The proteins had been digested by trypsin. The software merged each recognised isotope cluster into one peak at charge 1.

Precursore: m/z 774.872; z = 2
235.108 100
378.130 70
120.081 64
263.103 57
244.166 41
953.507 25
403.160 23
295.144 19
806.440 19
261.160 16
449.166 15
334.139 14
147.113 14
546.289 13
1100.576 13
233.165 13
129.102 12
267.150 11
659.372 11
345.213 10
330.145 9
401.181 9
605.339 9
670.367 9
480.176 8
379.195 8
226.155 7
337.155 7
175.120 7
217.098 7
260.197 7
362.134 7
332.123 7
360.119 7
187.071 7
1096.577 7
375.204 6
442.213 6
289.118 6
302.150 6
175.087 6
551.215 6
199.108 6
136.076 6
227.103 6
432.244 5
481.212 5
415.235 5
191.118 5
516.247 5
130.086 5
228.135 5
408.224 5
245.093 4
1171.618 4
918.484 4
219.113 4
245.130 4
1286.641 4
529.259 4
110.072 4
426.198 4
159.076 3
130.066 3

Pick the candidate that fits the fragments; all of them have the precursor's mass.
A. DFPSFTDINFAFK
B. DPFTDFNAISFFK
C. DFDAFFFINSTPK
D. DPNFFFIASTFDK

Answer: C
Matched ions (b and y): 3 for A, 1 for B, 14 for C and 1 for D.

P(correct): 99%
Ion assignments: 120.08 is F immonium; 129.10 is y1-H2O; 130.09 is y1-NH3; 147.11 is y1; 159.08 is int DA-CO; 187.07 is int DA; 191.12 is int AF-CO; 199.11 is int TP; 219.11 is int AF; 226.16 is y2-H2O; 228.14 is int IN; 233.17 is int FI-CO; 235.11 is a2; 244.17 is y2; 245.09 is b2-H2O; 261.16 is int FI; 263.10 is b2; 267.15 is int FF-CO; 295.14 is int FF; 334.14 is int FDA; 345.21 is y3; 360.12 is b3-H2O; 375.20 is int FIN; 378.13 is b3; 432.24 is y4; 442.21 is int FFF; 449.17 is b4; 529.26 is y5-NH3; 546.29 is y5; 659.37 is y6; 806.44 is y7; 953.51 is y8; 1100.58 is y9; 1171.62 is y10; 1286.64 is y11